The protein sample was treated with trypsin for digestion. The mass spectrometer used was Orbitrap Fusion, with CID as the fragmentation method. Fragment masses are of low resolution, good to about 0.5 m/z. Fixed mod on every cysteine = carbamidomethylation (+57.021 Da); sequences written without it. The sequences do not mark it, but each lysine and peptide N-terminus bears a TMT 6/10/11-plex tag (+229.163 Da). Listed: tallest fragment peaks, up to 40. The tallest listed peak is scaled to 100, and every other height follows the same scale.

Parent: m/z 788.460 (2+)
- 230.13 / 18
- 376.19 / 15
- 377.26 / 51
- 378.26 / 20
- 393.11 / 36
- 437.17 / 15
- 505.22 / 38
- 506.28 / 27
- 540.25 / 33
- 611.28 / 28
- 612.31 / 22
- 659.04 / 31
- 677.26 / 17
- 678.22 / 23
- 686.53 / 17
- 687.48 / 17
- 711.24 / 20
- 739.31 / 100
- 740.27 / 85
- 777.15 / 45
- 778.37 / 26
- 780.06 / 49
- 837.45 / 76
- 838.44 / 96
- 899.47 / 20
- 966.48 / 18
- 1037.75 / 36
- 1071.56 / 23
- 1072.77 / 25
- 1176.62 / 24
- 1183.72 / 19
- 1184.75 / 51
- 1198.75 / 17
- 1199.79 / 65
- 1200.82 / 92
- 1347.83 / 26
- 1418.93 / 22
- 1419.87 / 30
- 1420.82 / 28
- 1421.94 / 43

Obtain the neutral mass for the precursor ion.
(m/z − 1.00728) × 2 = 1574.905 Da.

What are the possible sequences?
{"YFAQPPIELLR": 0.98}

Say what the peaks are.
b1: 393.11
b2: 540.25
b3: 611.28
a4: 711.24
b4: 739.31
y7: 837.45
y10: 1183.72

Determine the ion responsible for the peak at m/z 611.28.
The peak at m/z 611.28 is the ion b3, which here means the first 3 residues (YFA), charge 1+.

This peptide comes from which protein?
Dynein heavy chain 1 (PAPYR_2509, A0ABQ8UPG8), residues 893 to 903.

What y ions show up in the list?
y7 and y10.

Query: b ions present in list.
b1, b2, b3 and b4.